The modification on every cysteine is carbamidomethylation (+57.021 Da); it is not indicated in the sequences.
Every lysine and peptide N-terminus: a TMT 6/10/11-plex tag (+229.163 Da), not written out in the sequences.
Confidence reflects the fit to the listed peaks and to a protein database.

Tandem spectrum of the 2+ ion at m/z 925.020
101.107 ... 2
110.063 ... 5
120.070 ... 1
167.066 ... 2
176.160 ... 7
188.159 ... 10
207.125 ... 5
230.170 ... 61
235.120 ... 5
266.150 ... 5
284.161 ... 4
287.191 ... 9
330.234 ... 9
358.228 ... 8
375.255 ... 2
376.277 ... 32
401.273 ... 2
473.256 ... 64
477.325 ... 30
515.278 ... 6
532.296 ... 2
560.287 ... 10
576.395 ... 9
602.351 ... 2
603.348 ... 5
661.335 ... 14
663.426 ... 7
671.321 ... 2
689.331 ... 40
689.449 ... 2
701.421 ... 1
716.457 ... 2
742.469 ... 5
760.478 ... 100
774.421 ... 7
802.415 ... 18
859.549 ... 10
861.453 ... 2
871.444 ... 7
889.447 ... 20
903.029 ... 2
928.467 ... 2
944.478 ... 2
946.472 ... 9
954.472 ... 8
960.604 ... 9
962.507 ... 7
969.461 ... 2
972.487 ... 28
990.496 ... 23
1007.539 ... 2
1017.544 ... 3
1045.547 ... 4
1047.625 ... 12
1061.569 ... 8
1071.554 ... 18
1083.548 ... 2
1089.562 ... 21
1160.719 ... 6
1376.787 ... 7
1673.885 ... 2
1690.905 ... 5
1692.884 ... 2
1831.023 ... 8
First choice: GADSELSTVPSVTK - near certain, 99%
Mods: only the fixed ones | Formula: C74[13C]8H139N17[15N]2O28 | Calculated monoisotopic mass: 1848.0246 Da | Intensity explained: 84% | Source protein: 28S rRNA (cytosine(4447)-C(5))-methyltransferase (NOP2, P46087) | Protein's organism: Homo sapiens
Annotated peaks:
376.277	y1
477.325	y2
576.395	y3
663.426	y4
760.478	y5
859.549	y6
960.604	y7
1047.625	y8
1160.719	y9
1376.787	y11
287.191	b1
358.228	b2
473.256	b3
560.287	b4
689.331	b5
802.415	b6
889.447	b7
990.496	b8
1089.562	b9
742.469	y5-18
671.321	b5-18
871.444	b7-18
972.487	b8-18
1071.554	b9-18
330.234	a2
532.296	a4
661.335	a5
774.421	a6
861.453	a7
1061.569	a9
266.150	internal VPS-18
284.161	internal VPS
230.170	tag ion

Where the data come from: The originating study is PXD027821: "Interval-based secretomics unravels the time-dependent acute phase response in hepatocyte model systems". In terms of species, the sample is from Homo sapiens. Recorded for this sample: material: secretome (cell culture supernatant). Proteins were proteolysed with trypsin. Mass spectrometer: Q Exactive.